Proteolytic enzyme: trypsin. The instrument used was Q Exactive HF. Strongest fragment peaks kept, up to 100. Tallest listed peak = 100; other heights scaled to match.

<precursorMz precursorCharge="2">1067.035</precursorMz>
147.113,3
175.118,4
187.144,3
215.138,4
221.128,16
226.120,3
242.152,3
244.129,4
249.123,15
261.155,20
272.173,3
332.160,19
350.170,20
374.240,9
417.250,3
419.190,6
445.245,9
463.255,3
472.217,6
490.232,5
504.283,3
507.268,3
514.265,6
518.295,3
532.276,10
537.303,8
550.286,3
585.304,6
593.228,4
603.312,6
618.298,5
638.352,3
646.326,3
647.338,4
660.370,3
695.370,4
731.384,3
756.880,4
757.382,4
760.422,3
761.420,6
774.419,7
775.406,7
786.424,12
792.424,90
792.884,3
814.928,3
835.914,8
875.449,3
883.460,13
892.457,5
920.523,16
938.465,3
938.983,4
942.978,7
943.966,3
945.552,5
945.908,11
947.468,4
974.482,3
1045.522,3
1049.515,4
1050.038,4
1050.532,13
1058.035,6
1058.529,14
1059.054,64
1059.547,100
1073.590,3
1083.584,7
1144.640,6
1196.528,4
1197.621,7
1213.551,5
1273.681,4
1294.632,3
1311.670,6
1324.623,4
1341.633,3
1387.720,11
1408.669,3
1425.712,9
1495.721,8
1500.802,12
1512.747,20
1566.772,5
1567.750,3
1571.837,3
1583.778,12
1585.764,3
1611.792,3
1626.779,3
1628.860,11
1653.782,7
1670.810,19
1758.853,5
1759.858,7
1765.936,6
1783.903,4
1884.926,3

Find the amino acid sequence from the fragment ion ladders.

Precursor (2+) at m/z 1067.035: neutral mass 2132.055 Da.

Beginning at water plus a proton (19.018), read the y ions from the C-terminus:
y1 147.113: +128.095 = K
y2 261.155: +114.042 = N
y3 374.240: +113.085 = L/I
y4 537.303: +163.063 = Y
y5 638.352: +101.049 = T
y6 695.370: +57.018 = G
y7 792.424: +97.054 = P
y8 920.523: +128.099 = K
y9 1083.584: +163.061 = Y
y10 1197.621: +114.037 = N
y11 1311.670: +114.049 = N
y12 1425.712: +114.042 = N
y13 1512.747: +87.035 = S
y14 1583.778: +71.031 = A
y15 1670.810: +87.032 = S
y16 1783.903: +113.093 = L/I
Delta (MH+ - last y): 349.16 = a mass that would fit W + Y

b ladder, starting at 1.007 for a proton, read from the N-terminus:
b2 249.123: +248.116 = a mass that would fit F + T
b3 350.170: +101.047 = T
b4 463.255: +113.085 = L/I
b5 550.286: +87.031 = S
b 1213.551: +663.265 = an open gap
b 1341.633: +128.082 = K
b 1495.721: +154.088 = a mass that would fit G + P

That gives [248.116 Da]TLSASNNNYKPGTYLNK; these steps do not settle the rest. Mass does not tell L from I, so L stands for either.

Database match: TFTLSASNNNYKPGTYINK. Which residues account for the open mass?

TF weighs 248.116, for the gap of 248.116.
The peptide's calculated mass is 2132.054 Da.

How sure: 99%
Identified fragments: 147.113 y1; 187.144 int TL-CO; 215.138 int TL; 221.128 a2; 244.129 y2-NH3; 249.123 b2; 261.155 y2; 332.160 b3-H2O; 350.170 b3; 374.240 y3; 419.190 int PGTY; 445.245 b4-H2O; 463.255 b4; 532.276 b5-H2O; 537.303 y4; 550.286 b5; 603.312 b6-H2O; 638.352 y5; 647.338 y11-H2O 2+; 695.370 y6; 756.880 y13 2+; 757.382 y13 2+ isotope; 774.419 y7-H2O; 775.406 y7-NH3; 792.424 y7; 835.914 y15 2+; 892.457 y16 2+; 920.523 y8; 942.978 y17 2+; 1058.035 precursor-H2O 2+; 1058.529 precursor-NH3 2+; 1083.584 y9; 1196.528 b11-NH3; 1197.621 y10; 1213.551 b11; 1294.632 y11-NH3; 1311.670 y11; 1324.623 b12-NH3; 1341.633 b12; 1408.669 y12-NH3; 1425.712 y12; 1495.721 b14; 1512.747 y13; 1566.772 y14-NH3; 1583.778 y14; 1653.782 y15-NH3; 1670.810 y15; 1783.903 y16; 1884.926 y17